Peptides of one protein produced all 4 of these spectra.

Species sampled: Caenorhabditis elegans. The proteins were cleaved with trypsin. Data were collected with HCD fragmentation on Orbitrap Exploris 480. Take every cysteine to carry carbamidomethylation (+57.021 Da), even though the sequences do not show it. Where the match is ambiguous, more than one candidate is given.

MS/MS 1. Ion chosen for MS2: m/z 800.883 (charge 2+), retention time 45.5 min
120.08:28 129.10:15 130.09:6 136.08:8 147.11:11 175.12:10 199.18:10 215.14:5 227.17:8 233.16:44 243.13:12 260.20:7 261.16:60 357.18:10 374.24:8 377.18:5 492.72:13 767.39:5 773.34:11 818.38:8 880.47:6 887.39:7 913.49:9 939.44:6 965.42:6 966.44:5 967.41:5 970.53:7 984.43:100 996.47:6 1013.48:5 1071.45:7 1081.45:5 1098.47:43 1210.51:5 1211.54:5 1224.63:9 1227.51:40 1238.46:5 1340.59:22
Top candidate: FLIENPNGCYFAR (near certain)
Annotation:
ion	m/z
imm(F)	120.08
imm(Y)	136.08
y1	175.12
int(LI-CO)	199.18
int(IE-CO)	215.14
int(LI)	227.17
a2	233.16
int(IE)	243.13
b2	261.16
int(IEN)	357.18
b3	374.24
y8 2+	492.72
y6	773.34
y8-NH3	967.41
y8	984.43
y9-NH3	1081.45
y9	1098.47
y10	1227.51
y11	1340.59

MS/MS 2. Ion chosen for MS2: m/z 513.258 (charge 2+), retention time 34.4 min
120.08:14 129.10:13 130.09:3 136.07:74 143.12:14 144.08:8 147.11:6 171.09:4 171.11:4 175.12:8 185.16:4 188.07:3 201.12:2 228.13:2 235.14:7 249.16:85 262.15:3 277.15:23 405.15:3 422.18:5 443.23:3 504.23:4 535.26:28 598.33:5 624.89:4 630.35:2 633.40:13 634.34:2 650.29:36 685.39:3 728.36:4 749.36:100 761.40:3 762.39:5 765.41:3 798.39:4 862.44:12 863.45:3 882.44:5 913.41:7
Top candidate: YIVDLCSR (near certain)
Annotation:
ion	m/z
imm(Y)	136.07
y1	175.12
a2	249.16
y2	262.15
b2	277.15
y3-NH3	405.15
y3	422.18
y4	535.26
y5	650.29
y6	749.36
y7	862.44

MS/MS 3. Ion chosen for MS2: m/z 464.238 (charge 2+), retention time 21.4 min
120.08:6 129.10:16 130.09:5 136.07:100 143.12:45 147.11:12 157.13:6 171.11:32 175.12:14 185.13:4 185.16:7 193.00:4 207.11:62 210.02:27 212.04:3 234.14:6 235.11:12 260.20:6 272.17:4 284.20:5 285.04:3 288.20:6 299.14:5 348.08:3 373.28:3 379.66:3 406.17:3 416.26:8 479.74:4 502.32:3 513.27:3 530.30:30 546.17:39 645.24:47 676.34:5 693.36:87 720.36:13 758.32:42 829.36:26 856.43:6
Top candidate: AYYNQLR (near certain)
Annotation:
ion	m/z
imm(Y)	136.07
y1	175.12
a2	207.11
b2	235.11
y2	288.20
y3	416.26
y4-NH3	513.27
y4	530.30
y5-NH3	676.34
y5	693.36
y6	856.43

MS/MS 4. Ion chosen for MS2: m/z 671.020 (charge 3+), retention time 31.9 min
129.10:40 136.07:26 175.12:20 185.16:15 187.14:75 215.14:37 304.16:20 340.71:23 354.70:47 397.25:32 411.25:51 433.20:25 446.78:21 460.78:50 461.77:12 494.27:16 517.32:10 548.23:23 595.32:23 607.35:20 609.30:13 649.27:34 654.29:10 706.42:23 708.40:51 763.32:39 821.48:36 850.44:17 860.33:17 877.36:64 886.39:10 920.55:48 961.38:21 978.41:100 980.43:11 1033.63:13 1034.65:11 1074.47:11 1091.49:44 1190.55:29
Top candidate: TLKDHLIVITNNTDEER (near certain)
Annotation:
ion	m/z
y1	175.12
a2	187.14
b2	215.14
y2	304.16
b6 2+	354.70
b7 2+	411.25
y3	433.20
b8 2+	460.78
int(LKDH)	494.27
b9 2+	517.32
y4	548.23
b5	595.32
y5	649.27
b6	708.40
y6	763.32
b7	821.48
y7-NH3	860.33
y7	877.36
b8	920.55
y8-NH3	961.38
y8	978.41
b9	1033.63
y9-NH3	1074.47
y9	1091.49
y10	1190.55

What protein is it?
T-complex protein 11-like protein 1 (CELE_M05D6.2, G5ECL1).

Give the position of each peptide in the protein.
AYYNQLR (104-110), YIVDLCSR (176-183), FLIENPNGCYFAR (247-259), TLKDHLIVITNNTDEER (364-380).

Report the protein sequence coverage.
Coverage: 45 of 521 residues, 9%.